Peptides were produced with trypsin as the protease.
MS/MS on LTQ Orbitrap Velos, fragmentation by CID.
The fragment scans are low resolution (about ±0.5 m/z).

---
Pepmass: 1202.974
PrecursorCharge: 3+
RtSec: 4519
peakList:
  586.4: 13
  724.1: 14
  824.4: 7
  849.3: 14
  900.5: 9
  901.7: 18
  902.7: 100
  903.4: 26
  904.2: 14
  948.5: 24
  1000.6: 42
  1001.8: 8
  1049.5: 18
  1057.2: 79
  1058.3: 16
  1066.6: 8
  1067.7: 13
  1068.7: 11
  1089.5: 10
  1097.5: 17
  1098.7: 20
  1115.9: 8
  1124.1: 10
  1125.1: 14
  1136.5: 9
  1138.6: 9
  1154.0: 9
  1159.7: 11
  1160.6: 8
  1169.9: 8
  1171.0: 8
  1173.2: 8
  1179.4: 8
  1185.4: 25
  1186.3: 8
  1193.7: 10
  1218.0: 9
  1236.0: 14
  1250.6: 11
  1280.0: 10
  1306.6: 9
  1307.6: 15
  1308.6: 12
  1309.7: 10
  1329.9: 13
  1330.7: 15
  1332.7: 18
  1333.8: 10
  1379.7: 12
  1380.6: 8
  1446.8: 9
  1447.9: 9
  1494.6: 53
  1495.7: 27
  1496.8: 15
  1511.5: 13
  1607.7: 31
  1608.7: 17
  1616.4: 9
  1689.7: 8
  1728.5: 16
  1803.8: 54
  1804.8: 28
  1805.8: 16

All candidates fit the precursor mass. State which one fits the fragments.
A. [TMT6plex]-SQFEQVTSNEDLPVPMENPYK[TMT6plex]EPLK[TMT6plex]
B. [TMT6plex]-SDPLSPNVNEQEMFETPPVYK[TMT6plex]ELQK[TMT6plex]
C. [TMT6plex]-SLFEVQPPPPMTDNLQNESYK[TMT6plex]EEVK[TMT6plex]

Answer: A
Matched b and y ions per candidate: 22 for A, 5 for B and 1 for C.

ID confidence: confident
Annotation:
m/z 902.7: b14(2+) or y11(2+)
m/z 1057.2: y14(2+)
m/z 1803.8: b14 or y11
m/z 1494.6: b11
m/z 1000.6: y13(2+)
m/z 1607.7: b12
m/z 1495.7: b11 M+1
m/z 948.5: b6
m/z 1049.5: b7
m/z 1332.7: y7
m/z 1097.5: y24(3+)
m/z 1608.7: b12 M+1
m/z 1330.7: y19(2+)
m/z 1236.0: y17(2+)
m/z 849.3: b5
m/z 724.1: y8(2+)
m/z 1511.5: b22(2+)
m/z 586.4: y3
m/z 1379.7: y20(2+) or b10
m/z 1250.6: b9
m/z 1333.8: y7 M+1
m/z 1280.0: y18(2+)
m/z 1136.5: b8
m/z 1616.4: b24(2+)
m/z 1447.9: y8 M+1
m/z 1446.8: y8
m/z 1179.4: y16(2+)
m/z 1171.0: y16-NH3(2+)
m/z 1169.9: y16-H2O(2+)
m/z 824.4: y17(3+)